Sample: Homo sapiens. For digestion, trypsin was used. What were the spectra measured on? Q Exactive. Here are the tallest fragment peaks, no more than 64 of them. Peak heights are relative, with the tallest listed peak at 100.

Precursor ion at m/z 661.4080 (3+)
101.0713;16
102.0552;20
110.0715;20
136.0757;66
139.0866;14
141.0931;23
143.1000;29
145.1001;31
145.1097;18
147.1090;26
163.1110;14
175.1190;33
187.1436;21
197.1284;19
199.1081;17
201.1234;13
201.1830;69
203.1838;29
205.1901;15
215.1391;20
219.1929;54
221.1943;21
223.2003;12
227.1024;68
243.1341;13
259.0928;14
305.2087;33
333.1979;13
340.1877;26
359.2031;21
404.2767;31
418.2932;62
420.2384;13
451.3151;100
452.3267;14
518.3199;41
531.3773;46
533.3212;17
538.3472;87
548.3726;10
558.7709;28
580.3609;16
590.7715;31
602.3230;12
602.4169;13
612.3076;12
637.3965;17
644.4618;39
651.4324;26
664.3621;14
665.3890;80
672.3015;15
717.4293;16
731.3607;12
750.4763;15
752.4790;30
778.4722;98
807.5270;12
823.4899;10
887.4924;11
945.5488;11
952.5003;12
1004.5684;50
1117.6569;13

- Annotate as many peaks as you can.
  451.3151 = y_1 +K[iTRAQ8plex] | 538.3472 = y_2 +S | 651.4324 = y_3 +L | 752.4790 = y_4 +T | 404.2767 = b_1 +[iTRAQ8plex]-V | 518.3199 = b_2 +N | 665.3890 = b_3 +F | 778.4722 = b_4 +L | 1004.5684 = b_6 +PE | 1117.6569 = b_7 +I | 637.3965 = a_3 | 750.4763 = a_4 | 340.1877 = int LPE | 102.0552 = immonium E | 305.2087 = whole tag

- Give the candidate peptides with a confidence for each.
  [iTRAQ8plex]-VNFLPEIITLSK[iTRAQ8plex] 99%
Another precursor seems to contribute: [iTRAQ8plex]-LLIYAASTLQSGVPSR/3 at m/z 660.72, with 175.1190 = y_1 | 359.2031 = y_3 | 531.3773 = b_2 | 602.3230 = y_6 | 644.4618 = b_3 | 807.5270 = b_4